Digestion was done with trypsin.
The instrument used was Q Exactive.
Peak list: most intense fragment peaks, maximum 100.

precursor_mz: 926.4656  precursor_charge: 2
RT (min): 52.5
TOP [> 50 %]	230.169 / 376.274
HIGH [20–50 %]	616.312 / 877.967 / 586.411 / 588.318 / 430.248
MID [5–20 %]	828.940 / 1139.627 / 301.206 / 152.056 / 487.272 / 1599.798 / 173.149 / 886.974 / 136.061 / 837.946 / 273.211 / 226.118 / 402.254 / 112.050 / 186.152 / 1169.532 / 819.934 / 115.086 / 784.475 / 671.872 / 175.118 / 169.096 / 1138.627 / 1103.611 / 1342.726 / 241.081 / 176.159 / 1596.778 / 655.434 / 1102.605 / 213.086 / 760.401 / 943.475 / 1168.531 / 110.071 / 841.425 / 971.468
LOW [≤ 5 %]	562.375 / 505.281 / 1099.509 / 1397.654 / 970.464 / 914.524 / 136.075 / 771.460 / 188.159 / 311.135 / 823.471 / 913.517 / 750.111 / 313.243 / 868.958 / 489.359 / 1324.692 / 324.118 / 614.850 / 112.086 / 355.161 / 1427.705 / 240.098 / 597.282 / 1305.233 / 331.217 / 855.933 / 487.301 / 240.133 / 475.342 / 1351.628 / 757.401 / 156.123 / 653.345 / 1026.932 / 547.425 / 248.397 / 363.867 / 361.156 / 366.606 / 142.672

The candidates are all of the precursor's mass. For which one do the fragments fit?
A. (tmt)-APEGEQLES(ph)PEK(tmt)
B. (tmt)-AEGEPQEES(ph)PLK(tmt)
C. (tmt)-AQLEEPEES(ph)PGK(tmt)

B. A count of matched b and y ions gives 3 for A, 10 for B and 2 for C.

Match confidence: 0.90
Assigned peaks:
y1+	376.27
y2+	489.36
y3+	586.41
b1+	301.21
b2+	430.25
b3+	487.27
b4+	616.31
b6+	841.43
b7+	970.46
b8+	1099.51
y4-H3PO4+	655.43
y5-H3PO4+	784.48
y6-H3PO4+	913.52
y8-H3PO4+	1138.63
y10-H3PO4+	1324.69
b9-H3PO4+	1168.53
a1+	273.21
a2+	402.25
a4+	588.32
internal EPQ	355.16
whole tag	230.17
y6-H3PO4+ isotope	914.52
b7+ isotope	971.47